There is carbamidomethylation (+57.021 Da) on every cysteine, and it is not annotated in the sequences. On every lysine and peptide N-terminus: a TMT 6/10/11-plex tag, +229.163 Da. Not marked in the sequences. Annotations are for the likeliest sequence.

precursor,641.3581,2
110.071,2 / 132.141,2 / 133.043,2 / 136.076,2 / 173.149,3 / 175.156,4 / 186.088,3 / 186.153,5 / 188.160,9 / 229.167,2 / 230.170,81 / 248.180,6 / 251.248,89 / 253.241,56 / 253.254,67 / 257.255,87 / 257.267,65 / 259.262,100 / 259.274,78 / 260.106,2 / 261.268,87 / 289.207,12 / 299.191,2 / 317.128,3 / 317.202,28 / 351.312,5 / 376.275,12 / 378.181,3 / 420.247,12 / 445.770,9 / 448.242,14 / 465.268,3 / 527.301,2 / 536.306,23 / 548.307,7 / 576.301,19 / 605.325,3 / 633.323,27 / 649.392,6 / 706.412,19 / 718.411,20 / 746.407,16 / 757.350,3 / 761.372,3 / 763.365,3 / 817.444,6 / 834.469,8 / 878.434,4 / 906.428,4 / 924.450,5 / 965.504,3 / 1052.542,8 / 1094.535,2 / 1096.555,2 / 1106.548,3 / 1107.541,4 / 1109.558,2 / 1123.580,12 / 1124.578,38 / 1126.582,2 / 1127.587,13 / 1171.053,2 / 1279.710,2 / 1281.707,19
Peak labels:
376.275	y1 +K
536.306	y2 +C
649.392	y3 +I
706.412	y4 +G
834.469	y5 +Q
965.504	y6 +M
317.202	b1 +S
448.242	b2 +M
576.301	b3 +Q
633.323	b4 +G
746.407	b5 +I
817.444	y5-NH3
289.207	a1
420.247	a2
548.307	a3
605.325	a4
718.411	a5
1281.707	prec
133.043	imm C(cam)
230.170	cleaved tag
Ranked matches: {"SMQGICK": "confident, 99%"}
Calculated monoisotopic mass: 1280.6987 Da
Precursor mass error: +2.3 ppm
Intensity explained: 30%
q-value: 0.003
Protein match: Solute carrier family 25 (Mitochondrial phosphate transporter), member 3 (MGAL_10B006256, A0A8B6FIW7)
Organism: Mytilus galloprovincialis
Observed mass: 1280.702 Da
Order not shown by the fragments: none

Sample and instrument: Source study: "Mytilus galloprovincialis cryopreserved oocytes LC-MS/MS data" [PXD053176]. This one is from Mytilus galloprovincialis. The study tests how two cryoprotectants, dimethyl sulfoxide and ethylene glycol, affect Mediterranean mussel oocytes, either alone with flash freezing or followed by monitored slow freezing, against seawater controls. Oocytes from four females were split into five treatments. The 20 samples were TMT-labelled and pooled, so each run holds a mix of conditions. Sample conditions: material: oocytes; multiplexed conditions: seawater control, DMSO 1.5 M, ethylene glycol 1.5 M, each cryoprotectant with flash freezing or monitored slow freezing; fraction: 6. Digest: trypsin. Data were collected on LTQ Orbitrap Elite.